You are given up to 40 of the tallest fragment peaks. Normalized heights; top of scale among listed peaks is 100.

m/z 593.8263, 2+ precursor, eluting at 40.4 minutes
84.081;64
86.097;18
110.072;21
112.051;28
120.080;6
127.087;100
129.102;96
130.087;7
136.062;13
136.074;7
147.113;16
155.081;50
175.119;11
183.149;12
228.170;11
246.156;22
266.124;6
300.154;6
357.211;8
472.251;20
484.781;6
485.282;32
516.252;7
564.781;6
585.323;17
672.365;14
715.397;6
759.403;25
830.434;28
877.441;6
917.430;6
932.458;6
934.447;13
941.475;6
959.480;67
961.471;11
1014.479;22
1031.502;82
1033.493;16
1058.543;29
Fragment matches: 84.081 (Imm-K-17), 86.097 (Imm-L/I), 175.119 (y1), 228.170 (b2), 246.156 (y2), 300.154 (internal VEA), 357.211 (b3), 472.251 (y4), 672.365 (y6), 715.397 (b7), 759.403 (y7), 830.434 (y8), 959.480 (y9), 1058.543 (y10)
Hits:
1) KVEASSLPEAR (prob. 0.99)
Calculated monoisotopic mass: 1185.6354 Da
Mass error: +2.3 ppm
Share of listed intensity explained: 35%
Backbone bonds with an ion: 8 of 10
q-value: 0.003
Measured neutral mass: 1185.638 Da

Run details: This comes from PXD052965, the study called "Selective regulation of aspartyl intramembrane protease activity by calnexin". Organism of origin: Mus musculus. Experimental condition: material: testis; treatment: immunoprecipitation with anti-SPPL2c beads; extract: 0.5% DDM lysate, on-bead tryptic digest. The digest was prepared with trypsin. Analysis was carried out on Q Exactive HF.